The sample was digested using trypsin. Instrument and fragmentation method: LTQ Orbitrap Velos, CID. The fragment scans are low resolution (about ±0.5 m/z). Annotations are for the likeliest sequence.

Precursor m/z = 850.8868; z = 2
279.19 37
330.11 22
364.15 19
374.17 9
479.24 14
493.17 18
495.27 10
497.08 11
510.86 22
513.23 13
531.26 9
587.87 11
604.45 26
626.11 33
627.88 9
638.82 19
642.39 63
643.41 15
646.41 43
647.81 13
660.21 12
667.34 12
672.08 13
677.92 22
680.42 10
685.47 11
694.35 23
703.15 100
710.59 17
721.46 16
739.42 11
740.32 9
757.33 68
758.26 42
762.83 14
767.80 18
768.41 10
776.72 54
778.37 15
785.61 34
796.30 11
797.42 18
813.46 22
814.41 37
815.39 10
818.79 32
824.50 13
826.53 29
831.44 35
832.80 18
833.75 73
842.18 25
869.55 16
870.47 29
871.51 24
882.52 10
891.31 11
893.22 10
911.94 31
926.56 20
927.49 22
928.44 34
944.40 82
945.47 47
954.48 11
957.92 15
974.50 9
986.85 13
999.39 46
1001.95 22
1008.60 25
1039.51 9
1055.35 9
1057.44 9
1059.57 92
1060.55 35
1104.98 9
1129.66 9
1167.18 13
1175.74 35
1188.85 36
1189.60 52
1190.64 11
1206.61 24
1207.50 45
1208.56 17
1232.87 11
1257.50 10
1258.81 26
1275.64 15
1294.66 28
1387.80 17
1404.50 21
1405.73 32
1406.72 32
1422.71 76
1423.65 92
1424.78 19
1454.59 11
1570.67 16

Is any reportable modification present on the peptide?
None.

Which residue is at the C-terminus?
Leucine or isoleucine, written L/I.

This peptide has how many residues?
Residues: 15.

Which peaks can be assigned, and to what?
1059.57 (b10+), 944.40 (b9+), 1422.71 (b13+), 757.33 (y6+), 642.39 (y5+), 1189.60 (b11-NH3+), 945.47 (b9+ 13C), 646.41 (b6+), 758.26 (y6+ 13C), 279.19 (y2+), 814.41 (b8-NH3+), 1060.55 (b10+ 13C), 831.44 (b8+), 870.47 (y7+), 842.18 (precursor-H2O++), 1206.61 (b11+), 927.49 (b9-NH3+), 813.46 (b8-H2O+), 330.11 (b3+), 926.56 (b9-H2O+), 643.41 (y5+ 13C), 1275.64 (b12-H2O+), 513.23 (b5-H2O+), 1190.64 (b11-NH3+ 13C), 739.42 (y6-H2O+), 815.39 (b8-NH3+ 13C), 495.27 (y4+), 1257.50 (y11+), 531.26 (b5+)

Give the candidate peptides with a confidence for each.
LDTNSDGQLDFSEFL
Confidence: 0.99

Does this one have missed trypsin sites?
No, none.

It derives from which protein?
Protein S100-A11 (S100A11, P31949), residues 67 to 81.

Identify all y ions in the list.
y2, y4, y5, y6, y7 and y11.